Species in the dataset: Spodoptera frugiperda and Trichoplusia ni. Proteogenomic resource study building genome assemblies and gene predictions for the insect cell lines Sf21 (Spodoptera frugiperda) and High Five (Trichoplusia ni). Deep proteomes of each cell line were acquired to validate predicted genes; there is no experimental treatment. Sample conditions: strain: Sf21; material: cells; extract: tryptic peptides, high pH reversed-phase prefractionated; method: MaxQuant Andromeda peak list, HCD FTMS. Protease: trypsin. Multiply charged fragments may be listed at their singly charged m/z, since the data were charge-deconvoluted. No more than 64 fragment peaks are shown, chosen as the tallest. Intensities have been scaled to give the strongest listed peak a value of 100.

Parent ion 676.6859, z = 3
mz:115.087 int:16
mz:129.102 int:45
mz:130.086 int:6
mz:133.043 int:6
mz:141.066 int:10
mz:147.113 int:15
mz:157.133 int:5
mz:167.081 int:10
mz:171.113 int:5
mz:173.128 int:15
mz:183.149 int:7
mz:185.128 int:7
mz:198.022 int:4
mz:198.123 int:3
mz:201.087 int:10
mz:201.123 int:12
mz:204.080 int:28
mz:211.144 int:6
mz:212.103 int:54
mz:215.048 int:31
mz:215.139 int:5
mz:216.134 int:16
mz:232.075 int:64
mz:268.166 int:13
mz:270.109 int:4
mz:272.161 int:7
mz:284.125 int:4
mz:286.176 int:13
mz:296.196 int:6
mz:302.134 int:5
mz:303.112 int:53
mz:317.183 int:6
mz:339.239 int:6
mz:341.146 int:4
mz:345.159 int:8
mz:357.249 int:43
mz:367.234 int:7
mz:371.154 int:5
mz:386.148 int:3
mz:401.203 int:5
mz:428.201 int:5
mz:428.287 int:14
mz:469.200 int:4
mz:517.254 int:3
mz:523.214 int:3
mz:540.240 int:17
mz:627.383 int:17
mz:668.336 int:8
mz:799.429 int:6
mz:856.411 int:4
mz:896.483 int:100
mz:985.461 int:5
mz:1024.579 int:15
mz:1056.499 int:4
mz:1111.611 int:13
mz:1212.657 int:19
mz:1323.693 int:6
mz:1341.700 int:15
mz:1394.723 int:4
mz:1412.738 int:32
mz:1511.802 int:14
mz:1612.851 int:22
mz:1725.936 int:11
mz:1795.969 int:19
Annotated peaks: y1-H2O at 129.102, y1-NH3 at 130.086, imm(C(cam)) at 133.043, y1 at 147.113, internal AL-CO at 157.133, internal VA at 171.113, internal TV-CO at 173.128, internal PL-CO at 183.149, internal AL at 185.128, internal SK-H2O at 198.123, internal AE at 201.087, internal TV at 201.123, a2 at 204.080, internal PL at 211.144, internal LT at 215.139, internal SK at 216.134, b2 at 232.075, internal ALT-H2O at 268.166, internal PGD at 270.109, internal TVA at 272.161, internal AET-H2O at 284.125, internal ALT at 286.176, internal AET at 302.134, b3 at 303.112, internal TSK at 317.183, y3-H2O at 339.239, internal PGDA at 341.146, internal C(+57.02)AL at 345.159, y3 at 357.249, internal TVAE at 401.203, y4 at 428.287, internal PGDAQ at 469.200, internal PGDAQA at 540.240, y6 at 627.383, y8 at 799.429, y9 at 896.483, y10 at 1024.579, y11 at 1111.611, y12 at 1212.657, y13-H2O at 1323.693, y13 at 1341.700, y14-H2O at 1394.723, y14 at 1412.738, y15 at 1511.802, y16 at 1612.851, y17 at 1725.936
Call: AC(+57.02)ALTVAETSKPGDAQAPLK, probability 99%
Precursor mass error: +0.1 ppm
Explained intensity: 79%
Bonds covered: 15 of 19
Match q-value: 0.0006
Protein: Succinate dehydrogenase [ubiquinone] flavoprotein subunit, mitochondrial (LOC118271964, A0A9R0D881)
Residues: 458-477
Species: Spodoptera frugiperda